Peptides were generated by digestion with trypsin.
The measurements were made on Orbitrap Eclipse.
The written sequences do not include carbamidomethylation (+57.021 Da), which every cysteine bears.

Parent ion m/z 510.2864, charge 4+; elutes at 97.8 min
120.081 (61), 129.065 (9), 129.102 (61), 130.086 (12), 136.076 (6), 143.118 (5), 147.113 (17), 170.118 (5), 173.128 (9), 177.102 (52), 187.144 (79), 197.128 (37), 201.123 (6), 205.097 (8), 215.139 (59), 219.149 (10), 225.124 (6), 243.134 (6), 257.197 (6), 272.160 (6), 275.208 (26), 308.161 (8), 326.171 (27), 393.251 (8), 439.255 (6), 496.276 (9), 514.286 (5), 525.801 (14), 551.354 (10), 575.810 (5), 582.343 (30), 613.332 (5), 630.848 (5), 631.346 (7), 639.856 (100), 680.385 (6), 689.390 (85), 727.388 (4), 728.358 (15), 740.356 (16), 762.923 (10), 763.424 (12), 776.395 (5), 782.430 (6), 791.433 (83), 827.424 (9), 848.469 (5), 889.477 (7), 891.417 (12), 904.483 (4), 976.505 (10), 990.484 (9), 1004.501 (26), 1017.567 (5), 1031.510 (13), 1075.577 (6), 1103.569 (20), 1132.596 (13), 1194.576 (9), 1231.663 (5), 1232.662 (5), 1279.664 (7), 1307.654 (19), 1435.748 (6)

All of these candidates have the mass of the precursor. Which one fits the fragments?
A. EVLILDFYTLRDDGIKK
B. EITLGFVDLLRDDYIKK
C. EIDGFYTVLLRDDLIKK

Result: B, EITLGFVDLLRDDYIKK. Matches among the b and y ions: 3 for A, 12 for B and 4 for C.

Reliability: near certain, 99%
Fragment ions: 120.081 (Imm-F), 129.102 (y1-H2O+), 130.086 (y1-NH3+), 136.076 (Imm-Y), 147.113 (y1+), 177.102 (GF-CO internal), 205.097 (GF internal), 215.139 (a2+), 225.124 (b2-H2O+), 243.134 (b2+), 257.197 (y2-H2O+), 272.160 (TLG internal), 275.208 (y2+), 326.171 (b3-H2O+), 439.255 (b4-H2O+), 496.276 (b5-H2O+), 514.286 (b5+), 525.801 (y8++), 551.354 (y4+), 582.343 (y9++), 630.848 (y10-H2O++), 631.346 (b16+++), 639.856 (y10++), 680.385 (y11-H2O++), 689.390 (y11++), 762.923 (y12++), 763.424 (y12++ 13C), 782.430 (y13-H2O++), 791.433 (y13++)